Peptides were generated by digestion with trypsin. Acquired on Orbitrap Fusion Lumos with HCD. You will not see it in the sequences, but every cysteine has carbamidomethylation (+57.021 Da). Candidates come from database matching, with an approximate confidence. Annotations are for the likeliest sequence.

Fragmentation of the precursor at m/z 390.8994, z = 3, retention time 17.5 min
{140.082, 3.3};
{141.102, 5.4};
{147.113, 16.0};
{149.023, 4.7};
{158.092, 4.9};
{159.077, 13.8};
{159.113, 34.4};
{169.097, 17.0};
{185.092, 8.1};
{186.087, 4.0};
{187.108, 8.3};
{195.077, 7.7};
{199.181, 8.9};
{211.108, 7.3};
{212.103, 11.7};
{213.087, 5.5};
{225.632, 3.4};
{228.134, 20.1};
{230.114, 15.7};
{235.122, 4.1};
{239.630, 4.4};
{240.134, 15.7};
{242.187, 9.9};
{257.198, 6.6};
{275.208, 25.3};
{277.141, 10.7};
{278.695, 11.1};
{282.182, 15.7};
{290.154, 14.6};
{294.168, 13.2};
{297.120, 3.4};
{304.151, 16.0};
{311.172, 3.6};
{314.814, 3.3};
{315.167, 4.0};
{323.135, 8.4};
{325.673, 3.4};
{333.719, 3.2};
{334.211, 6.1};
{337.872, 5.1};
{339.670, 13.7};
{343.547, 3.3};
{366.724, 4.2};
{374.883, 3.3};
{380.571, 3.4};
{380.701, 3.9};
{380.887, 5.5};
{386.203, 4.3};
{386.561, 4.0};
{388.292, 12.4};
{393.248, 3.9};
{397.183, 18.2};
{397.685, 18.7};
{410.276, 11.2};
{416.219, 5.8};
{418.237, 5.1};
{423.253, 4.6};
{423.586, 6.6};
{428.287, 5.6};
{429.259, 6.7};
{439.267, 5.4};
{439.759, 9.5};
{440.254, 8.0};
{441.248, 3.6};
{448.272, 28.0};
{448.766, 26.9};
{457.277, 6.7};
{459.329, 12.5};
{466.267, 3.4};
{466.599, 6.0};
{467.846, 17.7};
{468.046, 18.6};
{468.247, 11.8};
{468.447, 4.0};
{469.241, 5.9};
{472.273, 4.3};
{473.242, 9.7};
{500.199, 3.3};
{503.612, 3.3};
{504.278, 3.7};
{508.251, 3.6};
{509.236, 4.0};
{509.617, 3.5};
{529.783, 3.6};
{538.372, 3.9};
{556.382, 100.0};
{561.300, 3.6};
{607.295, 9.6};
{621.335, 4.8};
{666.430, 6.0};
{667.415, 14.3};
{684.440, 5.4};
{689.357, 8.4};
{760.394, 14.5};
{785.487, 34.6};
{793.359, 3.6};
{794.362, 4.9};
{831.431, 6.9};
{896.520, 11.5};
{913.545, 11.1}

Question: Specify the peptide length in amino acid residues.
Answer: Its length is 11 residues.

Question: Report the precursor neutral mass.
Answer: 1169.676 Da, the result of (m/z minus 1.00728) times 3.

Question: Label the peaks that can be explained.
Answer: {"147.113": "y1", "159.077": "b2", "240.134": "b3-H2O", "257.198": "y2-H2O", "275.208": "y2", "278.695": "y5++", "282.182": "int PAI", "315.167": "int SVQ", "334.211": "y6-NH3++", "386.203": "b4", "388.292": "y3", "393.248": "y7++", "410.276": "int PAIK", "448.272": "y8-H2O++", "448.766": "y8-NH3++", "457.277": "y8++", "459.329": "y4", "469.241": "b5-H2O", "504.278": "b10-NH3++", "556.382": "y5", "667.415": "y6-NH3", "684.440": "y6", "785.487": "y7", "896.520": "y8-NH3", "913.545": "y8"}

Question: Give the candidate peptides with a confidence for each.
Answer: ASVQTQPAIKK - 0.99
Probable co-eluting peptide: LLNAAQEREK [z=3] - y4 561.300, y5 689.357, y6 760.394, y7 831.431